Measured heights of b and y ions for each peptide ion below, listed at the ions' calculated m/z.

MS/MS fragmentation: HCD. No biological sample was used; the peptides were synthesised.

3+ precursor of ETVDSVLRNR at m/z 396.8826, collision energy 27
175.1190 ... 200 y1
279.6772 ... 200 y4^2+
329.2114 ... 300 y5^2+
372.7274 ... 3799 y6^2+
430.2408 ... 10000 y7^2+
479.7751 ... 5098 y8^2+
530.2989 ... 900 y9^2+

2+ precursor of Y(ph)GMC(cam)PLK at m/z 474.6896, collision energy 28
147.1128 ... 4700 y1
260.1969 ... 1600 y2
301.0584 ... 5098 b2
324.6640 ... 300 y5^2+
357.2496 ... 10000 y3
432.0989 ... 2400 b3
517.2803 ... 5298 y4
592.1295 ... 800 b4
648.3207 ... 2500 y5
689.1823 ... 300 b5
705.3422 ... 7002 y6
802.2664 ... 200 b6

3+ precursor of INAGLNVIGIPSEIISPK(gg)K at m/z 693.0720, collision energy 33
147.1128 ... 3101 y1
228.1343 ... 3101 b2
287.1714 ... 600 y4^2+
299.1714 ... 700 b3
389.2507 ... 800 y2
486.3035 ... 7700 y3
556.8192 ... 5801 y9^2+
573.3355 ... 6602 y4
583.3198 ... 1500 b6
682.3882 ... 3301 b7
686.4196 ... 6001 y5
799.5036 ... 2100 y6
852.4938 ... 2700 b9
928.5462 ... 1400 y7
965.5778 ... 1100 b10
1015.5782 ... 2700 y8
1112.6310 ... 10000 y9
1282.7366 ... 1000 y11
1395.8206 ... 700 y12

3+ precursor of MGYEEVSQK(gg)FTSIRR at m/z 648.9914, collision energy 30
175.1190 ... 400 y1
189.0692 ... 1000 b2
352.1326 ... 700 b3
481.1751 ... 300 b4
511.2987 ... 200 y7^2+
575.3280 ... 300 y8^2+
610.2177 ... 100 b5
618.8440 ... 3101 y9^2+
668.3782 ... 2900 y10^2+
732.8995 ... 5200 y11^2+
797.4208 ... 6499 y12^2+
878.9525 ... 3201 y13^2+
907.4632 ... 10000 y14^2+

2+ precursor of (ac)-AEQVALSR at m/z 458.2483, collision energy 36
175.1190 ... 5098 y1
223.6397 ... 200 y4^2+
243.0975 ... 2500 b2
262.1510 ... 2900 y2
371.1561 ... 1300 b3
375.2350 ... 3301 y3
446.2722 ... 10000 y4
470.2245 ... 700 b4
545.3406 ... 6802 y5
673.3992 ... 2600 y6

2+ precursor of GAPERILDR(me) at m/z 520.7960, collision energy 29
129.0659 ... 600 b2
189.1346 ... 10000 y1
304.1616 ... 400 y2
343.7190 ... 2500 y5^2+
417.2456 ... 500 y3
456.7667 ... 2600 y7^2+
492.2853 ... 200 y8^2+
511.2623 ... 1300 b5
530.3297 ... 1000 y4
624.3464 ... 700 b6
737.4304 ... 300 b7
852.4574 ... 9102 b8

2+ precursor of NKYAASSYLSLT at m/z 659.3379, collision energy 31
120.0655 ... 3914 y1
233.1496 ... 6738 y2
243.1452 ... 3696 b2
406.2085 ... 2935 b3
443.2087 ... 1196 b8^2+
477.2456 ... 3804 b4
543.2667 ... 2391 b10^2+
548.2827 ... 4131 b5
635.3148 ... 2391 b6
722.3468 ... 6846 b7
885.4101 ... 10000 b8
998.4942 ... 4238 b9
1085.5262 ... 6411 b10

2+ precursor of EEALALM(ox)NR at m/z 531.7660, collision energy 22
175.1190 ... 200 y1
259.0925 ... 2000 b2
289.1619 ... 1000 y2
310.6629 ... 300 y5^2+
330.1296 ... 2200 b3
367.2049 ... 1500 y6^2+
402.7234 ... 1400 y7^2+
436.1973 ... 3201 y3
443.2137 ... 800 b4
467.2448 ... 100 y8^2+
514.2507 ... 1100 b5
549.2814 ... 6802 y4
620.3185 ... 10000 y5
627.3348 ... 200 b6
733.4025 ... 1899 y6
804.4396 ... 2400 y7

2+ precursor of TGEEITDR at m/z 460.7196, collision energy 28
159.0764 ... 6602 b2
175.1190 ... 1801 y1
252.6425 ... 600 y4^2+
288.1190 ... 3601 b3
290.1459 ... 1400 y2
381.6851 ... 500 y6^2+
391.1936 ... 8301 y3
410.1958 ... 200 y7^2+
417.1616 ... 2400 b4
504.2776 ... 7700 y4
530.2457 ... 700 b5
633.3203 ... 10000 y5
762.3629 ... 5601 y6
819.3843 ... 5601 y7

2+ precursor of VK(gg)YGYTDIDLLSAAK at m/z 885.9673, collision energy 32
147.1128 ... 1000 y1
218.1499 ... 1000 y2
289.1870 ... 1000 y3
342.2136 ... 3101 b2
376.2191 ... 3501 y4
489.3031 ... 2300 y5
505.2769 ... 2500 b3
562.2984 ... 400 b4
585.2773 ... 500 b9^2+
602.3872 ... 2400 y6
717.4141 ... 2100 y7
725.3617 ... 600 b5
826.4094 ... 400 b6
830.4982 ... 1899 y8
836.4330 ... 1300 y14^2+
941.4363 ... 1100 b7
945.5251 ... 1600 y9
1046.5729 ... 3501 y10
1054.5204 ... 700 b8
1169.5474 ... 600 b9
1209.6361 ... 1801 y11
1266.6576 ... 7300 y12
1282.6313 ... 400 b10
1429.7209 ... 10000 y13

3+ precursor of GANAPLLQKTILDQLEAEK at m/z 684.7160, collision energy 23
129.0659 ... 300 b2
147.1128 ... 100 y1
243.1088 ... 1400 b3
314.1459 ... 2300 b4
347.1925 ... 200 y3
473.2480 ... 400 y8^2+
476.2351 ... 200 y4
497.7876 ... 400 b10^2+
554.3297 ... 300 b11^2+
589.3192 ... 200 y5
610.8717 ... 200 b12^2+
637.3668 ... 200 b7
644.3614 ... 200 y11^2+
668.3852 ... 100 b13^2+
708.3907 ... 300 y12^2+
717.3777 ... 300 y6
764.9327 ... 400 y13^2+
765.4254 ... 300 b8
821.4747 ... 300 y14^2+
832.4047 ... 1000 y7
870.0011 ... 10000 y15^2+
905.5197 ... 1100 y16^2+
945.4888 ... 2200 y8
962.5411 ... 1000 y17^2+
994.5680 ... 200 b10
1058.5729 ... 200 y9
1107.6521 ... 200 b11
1159.6205 ... 100 y10

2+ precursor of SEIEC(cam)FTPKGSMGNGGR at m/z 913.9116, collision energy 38
175.1190 ... 1300 y1
217.0819 ... 5098 b2
289.1619 ... 300 y3
330.1660 ... 2300 b3
459.2086 ... 1600 b4
460.2263 ... 600 y5
480.7376 ... 500 y10^2+
591.2668 ... 600 y6
735.3203 ... 2700 y8
863.4152 ... 1100 y9
960.4680 ... 10000 y10
1061.5156 ... 3000 y11
1208.5841 ... 1300 y12
1368.6147 ... 1500 y13

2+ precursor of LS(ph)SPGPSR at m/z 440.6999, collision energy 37
175.1190 ... 1700 y1
257.1426 ... 5898 y5^2+
262.1510 ... 200 y2
281.0897 ... 400 b2
300.6586 ... 100 y6^2+
359.2037 ... 2200 y3
416.2252 ... 5400 y4
513.2780 ... 10000 y5
600.3100 ... 2300 y6
767.3083 ... 100 y7

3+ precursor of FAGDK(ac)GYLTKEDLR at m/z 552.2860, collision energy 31
175.1190 ... 700 y1
219.1128 ... 2300 b2
276.1343 ... 100 b3
288.2030 ... 7900 y2
330.6874 ... 200 y5^2+
381.2112 ... 300 y6^2+
403.2299 ... 500 y3
437.7533 ... 200 y7^2+
519.2849 ... 400 y8^2+
532.2725 ... 1000 y4
547.7957 ... 1600 y9^2+
632.8484 ... 4299 y10^2+
660.3675 ... 1100 y5
690.3619 ... 1200 y11^2+
718.8726 ... 10000 y12^2+
754.3912 ... 6001 y13^2+
761.4152 ... 2700 y6
874.4993 ... 2100 y7
1037.5626 ... 900 y8
1094.5841 ... 2300 y9